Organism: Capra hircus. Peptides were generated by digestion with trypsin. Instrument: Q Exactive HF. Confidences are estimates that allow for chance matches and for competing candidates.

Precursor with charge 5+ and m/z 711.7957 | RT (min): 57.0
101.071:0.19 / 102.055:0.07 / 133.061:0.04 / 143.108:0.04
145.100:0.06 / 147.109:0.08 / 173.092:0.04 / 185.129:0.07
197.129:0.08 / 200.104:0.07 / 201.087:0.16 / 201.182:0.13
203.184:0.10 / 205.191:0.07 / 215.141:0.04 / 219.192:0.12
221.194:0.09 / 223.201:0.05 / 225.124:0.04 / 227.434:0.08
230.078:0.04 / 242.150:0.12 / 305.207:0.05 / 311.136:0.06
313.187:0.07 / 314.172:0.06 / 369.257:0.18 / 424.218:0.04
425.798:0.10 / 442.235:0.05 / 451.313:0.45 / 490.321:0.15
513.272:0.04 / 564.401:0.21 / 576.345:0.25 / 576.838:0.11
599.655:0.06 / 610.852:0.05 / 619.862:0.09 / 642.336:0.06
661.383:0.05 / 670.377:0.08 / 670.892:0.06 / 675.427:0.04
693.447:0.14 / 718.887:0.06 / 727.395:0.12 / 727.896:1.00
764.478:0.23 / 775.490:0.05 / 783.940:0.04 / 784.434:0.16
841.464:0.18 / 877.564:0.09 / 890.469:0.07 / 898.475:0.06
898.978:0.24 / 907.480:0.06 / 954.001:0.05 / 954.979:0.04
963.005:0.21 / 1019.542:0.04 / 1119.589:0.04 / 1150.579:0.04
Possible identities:
  [iTRAQ8plex]-K[iTRAQ8plex]LEGDSTDLNDQIAELQAQIAELK[iTRAQ8plex], firm, 99%
Modified residues: an iTRAQ 8-plex tag on the N-terminus, an iTRAQ 8-plex tag on K1 and an iTRAQ 8-plex tag on K24 | Molecular formula: C133[13C]21H260N39[15N]3O52 | Residues the ladder does not order: G4-D5, A14-E15, L16-Q19
Assigned peaks:
101.071:0.19 (Imm-Q) / 102.055:0.07 (Imm-E) / 133.061:0.04 (unknown) / 143.108:0.04 (unknown)
145.100:0.06 (unknown) / 147.109:0.08 (unknown) / 173.092:0.04 (AE-CO internal) / 185.129:0.07 (IA internal)
197.129:0.08 (unknown) / 200.104:0.07 (QA internal) / 201.087:0.16 (AE internal) / 201.182:0.13 (unknown)
203.184:0.10 (unknown) / 205.191:0.07 (unknown) / 215.141:0.04 (unknown) / 219.192:0.12 (unknown)
221.194:0.09 (unknown) / 223.201:0.05 (unknown) / 225.124:0.04 (unknown) / 227.434:0.08 (unknown)
230.078:0.04 (ND internal) / 242.150:0.12 (QI internal) / 305.207:0.05 (unknown) / 311.136:0.06 (unknown)
313.187:0.07 (QIA internal) / 314.172:0.06 (IAE internal) / 369.257:0.18 (b1^2) / 424.218:0.04 (unknown)
425.798:0.10 (b2^2) / 442.235:0.05 (unknown) / 451.313:0.45 (y1) / 490.321:0.15 (b3^2)
513.272:0.04 (unknown) / 564.401:0.21 (y2) / 576.345:0.25 (b5^2) / 576.838:0.11 (unknown)
599.655:0.06 (unknown) / 610.852:0.05 (b6-H2O^2) / 619.862:0.09 (b6^2) / 642.336:0.06 (unknown)
661.383:0.05 (b7-H2O^2) / 670.377:0.08 (b7^2) / 670.892:0.06 (unknown) / 675.427:0.04 (y3-H2O)
693.447:0.14 (y3) / 718.887:0.06 (b8-H2O^2) / 727.395:0.12 (unknown) / 727.896:1.00 (b8^2)
764.478:0.23 (y4) / 775.490:0.05 (unknown) / 783.940:0.04 (unknown) / 784.434:0.16 (b9^2)
841.464:0.18 (b10^2) / 877.564:0.09 (y5) / 890.469:0.07 (b11-NH3^2) / 898.475:0.06 (unknown)
898.978:0.24 (b11^2) / 907.480:0.06 (unknown) / 954.001:0.05 (b12-H2O^2) / 954.979:0.04 (unknown)
963.005:0.21 (b12^2) / 1019.542:0.04 (b13^2) / 1119.589:0.04 (b15^2) / 1150.579:0.04 (unknown)